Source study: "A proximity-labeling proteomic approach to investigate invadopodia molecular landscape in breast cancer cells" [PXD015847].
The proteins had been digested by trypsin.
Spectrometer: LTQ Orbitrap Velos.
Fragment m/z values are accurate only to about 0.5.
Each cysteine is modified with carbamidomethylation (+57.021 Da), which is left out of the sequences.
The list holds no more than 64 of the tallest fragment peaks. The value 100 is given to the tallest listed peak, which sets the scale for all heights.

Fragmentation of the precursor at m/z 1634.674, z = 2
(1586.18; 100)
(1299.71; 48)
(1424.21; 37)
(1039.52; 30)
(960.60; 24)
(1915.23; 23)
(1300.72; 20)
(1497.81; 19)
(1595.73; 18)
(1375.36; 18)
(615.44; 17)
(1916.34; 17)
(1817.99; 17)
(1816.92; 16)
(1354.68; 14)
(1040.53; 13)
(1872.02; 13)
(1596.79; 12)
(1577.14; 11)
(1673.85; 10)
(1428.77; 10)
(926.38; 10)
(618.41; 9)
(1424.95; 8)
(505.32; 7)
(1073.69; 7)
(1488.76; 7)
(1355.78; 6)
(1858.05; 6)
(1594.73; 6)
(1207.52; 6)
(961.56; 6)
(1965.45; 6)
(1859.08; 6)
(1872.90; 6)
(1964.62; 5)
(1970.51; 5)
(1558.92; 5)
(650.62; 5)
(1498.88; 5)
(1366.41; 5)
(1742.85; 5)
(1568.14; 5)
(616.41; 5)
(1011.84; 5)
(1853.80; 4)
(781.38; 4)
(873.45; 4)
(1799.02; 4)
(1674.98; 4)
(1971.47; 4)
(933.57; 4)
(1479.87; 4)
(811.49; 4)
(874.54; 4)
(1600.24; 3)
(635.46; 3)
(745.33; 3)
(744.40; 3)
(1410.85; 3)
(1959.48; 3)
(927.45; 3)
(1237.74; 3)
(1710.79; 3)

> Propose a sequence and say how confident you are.
YEEPEYDIPAFGFDS(ph)EPELSEEPVEDR
Probability: 0.98

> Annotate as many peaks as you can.
615.44 → y5
744.40 → y6
873.45 → y7
960.60 → y8
1073.69 → y9
1299.71 → y11
1428.77 → y12
1595.73 → y13
1710.79 → y14
1424.21 → y24^2
1488.76 → y25^2
811.49 → b6
926.38 → b7
1039.52 → b8
1207.52 → b10
1354.68 → b11
1558.92 → b13
1673.85 → b14
1410.85 → y12-H2O
1497.81 → y13-H3PO4
1816.92 → y16-H3PO4
1375.36 → y24-H3PO4^2
1742.85 → b15-H3PO4
1872.02 → b16-H3PO4
1586.18 → prec-H3PO4^2
616.41 → y5 isotope
927.45 → b7 isotope
961.56 → y8 isotope
1040.53 → b8 isotope
1300.72 → y11 isotope
1355.78 → b11 isotope
1498.88 → y13-H3PO4 isotope
1596.79 → y13 isotope
1674.98 → b14 isotope
1817.99 → y16-H3PO4 isotope
1872.90 → b16-H3PO4 isotope

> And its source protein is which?
SH3 and PX domain-containing protein 2A (SH3PXD2A, Q5TCZ1), residues 553 to 579.